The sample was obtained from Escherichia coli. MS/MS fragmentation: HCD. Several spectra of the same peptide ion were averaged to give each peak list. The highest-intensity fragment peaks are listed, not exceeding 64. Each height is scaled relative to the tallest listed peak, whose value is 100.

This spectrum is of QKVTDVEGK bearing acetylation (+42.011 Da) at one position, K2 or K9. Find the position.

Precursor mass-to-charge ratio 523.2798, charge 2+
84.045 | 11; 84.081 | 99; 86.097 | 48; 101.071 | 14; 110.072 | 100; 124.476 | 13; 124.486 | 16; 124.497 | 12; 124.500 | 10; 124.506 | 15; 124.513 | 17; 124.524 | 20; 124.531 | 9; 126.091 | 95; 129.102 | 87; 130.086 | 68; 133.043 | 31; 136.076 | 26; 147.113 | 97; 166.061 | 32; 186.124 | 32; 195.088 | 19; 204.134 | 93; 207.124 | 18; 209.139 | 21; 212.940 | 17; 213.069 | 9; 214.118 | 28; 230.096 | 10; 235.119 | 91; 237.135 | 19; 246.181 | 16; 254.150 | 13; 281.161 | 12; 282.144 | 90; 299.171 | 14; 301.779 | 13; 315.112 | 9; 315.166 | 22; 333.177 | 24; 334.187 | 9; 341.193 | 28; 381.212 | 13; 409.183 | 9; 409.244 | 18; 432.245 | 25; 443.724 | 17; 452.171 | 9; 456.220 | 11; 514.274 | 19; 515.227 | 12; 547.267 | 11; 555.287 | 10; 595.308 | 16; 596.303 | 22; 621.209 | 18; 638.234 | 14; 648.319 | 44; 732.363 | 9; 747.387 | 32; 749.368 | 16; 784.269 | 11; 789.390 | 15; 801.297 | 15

The site is K2, that is, QK[+42.0106]VTDVEGK. Looking at y1 at 147.113, y2 at 204.134 and y6 at 648.319, the match is with K2, not with K9.

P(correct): 98%
Peaks accounted for: 147.113 y1 | 204.134 y2 | 333.177 y3 | 432.245 y4 | 547.267 y5 | 648.319 y6 | 747.387 y7 | 299.171 b2 | 129.102 y1-H2O | 130.086 y1-NH3 | 186.124 y2-H2O | 315.166 y3-H2O | 281.161 b2-H2O | 282.144 b2-NH3 | 381.212 b3-NH3 | 596.303 b5-H2O | 101.071 a1 | 514.274 precursor-H2O++ | 84.045 imm E-H2O | 84.081 imm K-NH3 | 126.091 imm K(ac)-NH3